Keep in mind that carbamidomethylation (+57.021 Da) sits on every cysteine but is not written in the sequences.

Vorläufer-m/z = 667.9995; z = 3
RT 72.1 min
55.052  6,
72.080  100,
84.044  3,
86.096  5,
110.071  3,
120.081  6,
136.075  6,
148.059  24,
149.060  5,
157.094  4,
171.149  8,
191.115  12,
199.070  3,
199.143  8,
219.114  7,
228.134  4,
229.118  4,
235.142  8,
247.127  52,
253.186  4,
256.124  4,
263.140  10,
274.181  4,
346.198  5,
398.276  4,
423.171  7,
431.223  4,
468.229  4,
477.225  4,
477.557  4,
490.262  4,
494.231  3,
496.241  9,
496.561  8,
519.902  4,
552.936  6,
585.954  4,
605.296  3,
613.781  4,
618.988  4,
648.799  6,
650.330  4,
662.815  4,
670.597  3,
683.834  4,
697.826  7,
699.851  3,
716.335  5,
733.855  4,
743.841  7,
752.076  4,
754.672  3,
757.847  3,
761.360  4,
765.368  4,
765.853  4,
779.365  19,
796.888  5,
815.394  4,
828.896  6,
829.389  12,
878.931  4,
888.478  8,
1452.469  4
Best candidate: YVCVPHEQLGM(ox)VGAVVVE (0.90)
Calculated monoisotopic mass: 2000.9700 Da; Precursor mass error: +3.3 ppm; Explained intensity: 57%; Backbone bonds with an ion: 7 of 17; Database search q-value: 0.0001; From protein: Halocyanin (hcp5, I3R3N3); Location: 149-166; Observed mass: 2000.977 Da; Residues whose order the peaks leave open: Y1-V2, V4-G13
Annotation:
- 72.080: immonium V
- 84.044: immonium E-H2O
- 86.096: immonium L/I
- 110.071: immonium H
- 136.075: immonium Y
- 148.059: y1
- 149.060: y1 M+1
- 171.149: int VV-CO
- 199.143: int VV
- 228.134: int VGA
- 229.118: y2-H2O
- 235.142: a2
- 247.127: y2
- 263.140: b2
- 346.198: y3
- 423.171: b3
- 683.834: y13-NH3++
- 743.841: b13++
- 779.365: b14++
- 828.896: b15++

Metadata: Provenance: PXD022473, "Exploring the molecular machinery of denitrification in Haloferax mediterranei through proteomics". The sample originates from Haloferax mediterranei ATCC 33500. The sample: strain: R-4 (ATCC 33500); material: membrane fraction (detergent micelles); genotype: wild type; treatment: anaerobic with 50 mM nitrate (denitrifying); time: 6 days anaerobic incubation; medium: 20% salt water with 0.5% yeast extract; extract: Triton X-100 solubilised membrane proteins; method: reversed-phase peptide LC, positive ESI QTOF, Auto MS/MS. The protease here was trypsin. Fragmentation by CID.